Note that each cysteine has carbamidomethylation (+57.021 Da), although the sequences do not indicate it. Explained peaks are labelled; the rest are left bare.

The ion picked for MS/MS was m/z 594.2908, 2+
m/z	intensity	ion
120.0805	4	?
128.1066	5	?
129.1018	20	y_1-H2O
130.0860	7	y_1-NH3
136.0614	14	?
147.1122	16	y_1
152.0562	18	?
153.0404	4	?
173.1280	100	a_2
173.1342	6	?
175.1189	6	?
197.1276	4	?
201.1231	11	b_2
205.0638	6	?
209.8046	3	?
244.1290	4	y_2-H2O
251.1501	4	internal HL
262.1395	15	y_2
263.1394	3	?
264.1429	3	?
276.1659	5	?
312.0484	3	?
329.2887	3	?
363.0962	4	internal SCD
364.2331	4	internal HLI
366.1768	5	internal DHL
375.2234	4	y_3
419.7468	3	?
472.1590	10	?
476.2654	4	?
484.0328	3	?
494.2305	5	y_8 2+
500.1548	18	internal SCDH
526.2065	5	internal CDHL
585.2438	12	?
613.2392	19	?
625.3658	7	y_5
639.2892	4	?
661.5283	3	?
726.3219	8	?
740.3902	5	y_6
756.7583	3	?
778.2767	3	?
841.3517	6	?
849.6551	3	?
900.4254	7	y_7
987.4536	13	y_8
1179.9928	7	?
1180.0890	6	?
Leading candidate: SISCDHLIDK
Probability correct: 0.99
Modified residues: only the fixed ones; Molecular formula: C49H82N14O18S; Monoisotopic mass: 1186.5652 Da; Error: +1.5 ppm; Share of listed intensity explained: 58%; Bond coverage: 7 of 9; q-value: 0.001; Protein: Copine-1 (CPNE1, Q99829); Protein positions: 11-20; Observed mass: 1186.567 Da; Residues the ladder does not order: S1-I2, H6-L7

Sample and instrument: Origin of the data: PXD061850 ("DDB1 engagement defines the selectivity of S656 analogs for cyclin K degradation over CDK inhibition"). Sampled organism(s): Homo sapiens. Recorded for this sample: strain: OCI-AML5; material: cells. enzyme=trypsin. These are HCD spectra acquired on Q Exactive HF.